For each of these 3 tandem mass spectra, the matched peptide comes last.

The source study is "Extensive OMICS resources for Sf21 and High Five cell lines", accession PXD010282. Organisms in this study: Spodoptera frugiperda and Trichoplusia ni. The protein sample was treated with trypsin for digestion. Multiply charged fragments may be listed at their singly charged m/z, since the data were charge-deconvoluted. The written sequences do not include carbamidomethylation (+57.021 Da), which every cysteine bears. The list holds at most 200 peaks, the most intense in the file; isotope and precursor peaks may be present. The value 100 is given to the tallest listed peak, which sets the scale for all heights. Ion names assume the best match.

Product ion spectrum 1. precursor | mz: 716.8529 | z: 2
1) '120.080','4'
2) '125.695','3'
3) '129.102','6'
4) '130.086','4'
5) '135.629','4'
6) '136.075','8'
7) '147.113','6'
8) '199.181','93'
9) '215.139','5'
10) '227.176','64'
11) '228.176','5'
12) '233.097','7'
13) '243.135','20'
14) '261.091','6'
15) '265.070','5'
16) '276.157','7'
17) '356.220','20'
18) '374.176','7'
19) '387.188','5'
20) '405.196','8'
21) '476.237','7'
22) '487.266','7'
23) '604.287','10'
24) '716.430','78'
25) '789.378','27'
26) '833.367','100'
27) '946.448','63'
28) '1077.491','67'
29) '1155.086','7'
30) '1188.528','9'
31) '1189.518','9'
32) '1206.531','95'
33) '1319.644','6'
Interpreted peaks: 147.113 y1, 276.157 y2, 405.196 y3, 476.237 y4, 604.287 y5, 833.367 y7, 946.448 y8, 1077.491 y9, 1206.531 y10, 227.176 b2, 356.220 b3, 487.266 b4, 129.102 y1-18, 130.086 y1-17, 387.188 y3-18, 1188.528 y10-18, 1189.518 y10-17, 199.181 a2, 215.139 int LE-28, 233.097 int EM-28, 243.135 int LE, 261.091 int EM, 374.176 int LEM
First choice: LLEMLNDQAEEK
ID confidence: 99%
Formula: C60H101N15O23S
Protein match: Uncharacterized protein LOC113497512 (LOC113497512, A0A7E5VX29)
Location: 155-166
Observed mass: 1431.691 Da

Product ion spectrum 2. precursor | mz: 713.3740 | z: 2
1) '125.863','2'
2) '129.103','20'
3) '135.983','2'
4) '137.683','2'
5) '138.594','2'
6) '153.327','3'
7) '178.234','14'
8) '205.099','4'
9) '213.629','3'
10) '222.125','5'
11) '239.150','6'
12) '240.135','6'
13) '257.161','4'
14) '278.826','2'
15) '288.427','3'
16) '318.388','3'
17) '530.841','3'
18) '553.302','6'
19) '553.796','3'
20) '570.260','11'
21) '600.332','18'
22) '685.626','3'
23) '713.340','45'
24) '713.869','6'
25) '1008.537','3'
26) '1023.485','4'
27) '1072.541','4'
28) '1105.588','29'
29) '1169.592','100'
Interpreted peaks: 600.332 y6, 1072.541 y10, 1169.592 y11, 257.161 b2, 129.103 y1-18, 1008.537 y10-64, 1105.588 y11-64, 239.150 b2-18, 240.135 b2-17, 570.260 int PPIM[+15.9949]D
First choice: KQPPIM[+15.9949]DPAGLDK
ID confidence: 90%
Formula: C62H104N16O20S
Protein match: Succinate dehydrogenase [ubiquinone] iron-sulfur subunit, mitochondrial (LOC113494956, A0A7E5VLX4)
Location: 265-277
Observed mass: 1424.733 Da

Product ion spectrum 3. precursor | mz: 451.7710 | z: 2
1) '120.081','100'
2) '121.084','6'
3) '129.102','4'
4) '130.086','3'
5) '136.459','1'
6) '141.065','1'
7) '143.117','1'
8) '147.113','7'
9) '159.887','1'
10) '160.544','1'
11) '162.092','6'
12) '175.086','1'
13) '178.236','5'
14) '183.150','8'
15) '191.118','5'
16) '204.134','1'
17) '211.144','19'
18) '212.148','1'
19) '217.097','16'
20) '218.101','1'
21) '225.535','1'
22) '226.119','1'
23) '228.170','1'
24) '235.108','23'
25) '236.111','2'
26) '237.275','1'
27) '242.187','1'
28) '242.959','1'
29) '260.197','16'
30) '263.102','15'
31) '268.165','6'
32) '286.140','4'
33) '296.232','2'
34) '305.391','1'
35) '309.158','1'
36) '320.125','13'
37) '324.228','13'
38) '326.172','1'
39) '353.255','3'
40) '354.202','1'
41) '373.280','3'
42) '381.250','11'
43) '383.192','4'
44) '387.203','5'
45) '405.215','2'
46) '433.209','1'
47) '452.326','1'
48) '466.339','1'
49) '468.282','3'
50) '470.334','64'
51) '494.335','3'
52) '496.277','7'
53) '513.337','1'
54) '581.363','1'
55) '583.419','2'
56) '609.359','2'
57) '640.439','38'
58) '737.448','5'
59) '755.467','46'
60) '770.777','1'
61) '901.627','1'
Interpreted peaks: 147.113 y1, 260.197 y2, 373.280 y3, 470.334 y4, 583.419 y5, 640.439 y6, 755.467 y7, 263.102 b2, 320.125 b3, 433.209 b4, 129.102 y1-18, 130.086 y1-17, 242.187 y2-18, 452.326 y4-18, 235.108 a2, 405.215 a4, 183.150 int LP-28, 211.144 int LP, 268.165 int GLP, 286.140 int DGL, 324.228 int LPL, 381.250 int GLPL, 383.192 int DGLP, 120.081 immonium F, 121.084 immonium F 13C, 212.148 int LP 13C, 236.111 a2 13C
First choice: FDGLPLIK
ID confidence: 99%
Formula: C44H71N9O11
Protein match: BolA-like protein DDB_G0274169 (LOC113500454, A0A7E5W9B6)
Location: 68-75
Observed mass: 901.527 Da